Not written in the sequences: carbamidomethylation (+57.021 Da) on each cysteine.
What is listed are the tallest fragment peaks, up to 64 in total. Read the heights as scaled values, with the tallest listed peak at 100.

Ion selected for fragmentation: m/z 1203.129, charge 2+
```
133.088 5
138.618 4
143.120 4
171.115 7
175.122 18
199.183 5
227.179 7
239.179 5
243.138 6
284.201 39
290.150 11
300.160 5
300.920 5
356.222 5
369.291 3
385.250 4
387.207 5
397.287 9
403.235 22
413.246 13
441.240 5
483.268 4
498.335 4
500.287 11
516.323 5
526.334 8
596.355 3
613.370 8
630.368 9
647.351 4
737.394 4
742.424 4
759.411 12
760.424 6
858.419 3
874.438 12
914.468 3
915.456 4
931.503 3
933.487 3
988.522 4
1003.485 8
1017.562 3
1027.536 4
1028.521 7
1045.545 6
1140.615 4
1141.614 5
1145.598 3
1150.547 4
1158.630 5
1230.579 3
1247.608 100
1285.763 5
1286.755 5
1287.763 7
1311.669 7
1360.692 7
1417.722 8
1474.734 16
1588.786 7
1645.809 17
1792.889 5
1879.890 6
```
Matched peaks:
* 175.122 = y1
* 290.150 = y2
* 403.235 = y3
* 516.323 = y4
* 630.368 = y5
* 759.411 = y6
* 874.438 = y7
* 1003.485 = y8
* 1150.547 = y9
* 1247.608 = y10
* 1360.692 = y11
* 1417.722 = y12
* 1474.734 = y13
* 1588.786 = y14
* 1645.809 = y15
* 1792.889 = y16
* 171.115 = b2
* 284.201 = b3
* 397.287 = b4
* 526.334 = b5
* 613.370 = b6
* 931.503 = b9
* 988.522 = b10
* 1045.545 = b11
* 1158.630 = b12
* 1230.579 = y10-NH3
* 742.424 = b7-H2O
* 914.468 = b9-NH3
* 1027.536 = b11-H2O
* 1028.521 = b11-NH3
* 1140.615 = b12-H2O
* 1141.614 = b12-NH3
* 143.120 = a2
* 369.291 = a4
* 498.335 = a5
* 199.183 = II-CO internal
* 227.179 = II internal
* 243.138 = IE internal
* 356.222 = IIE internal
Proposed peptide: GIIIESFGNGGLPFEDENILDR (prob. 0.90)
Chemical formula: C107H165N27O36
Monoisotopic mass: 2404.1911 Da
Bond coverage: 20 of 21
Source protein: asparaginase (ansA, A0A1D2KG74)
Protein positions: 231-252
Order taken from the database: G1-I2

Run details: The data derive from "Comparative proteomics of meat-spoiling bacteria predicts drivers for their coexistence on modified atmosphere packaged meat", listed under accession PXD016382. Sample details: material: bacterial cells; medium: meat simulation medium; time: exponential growth phase. Enzyme: trypsin. Instrument used: Q Exactive HF-X. Fragmentation used: HCD.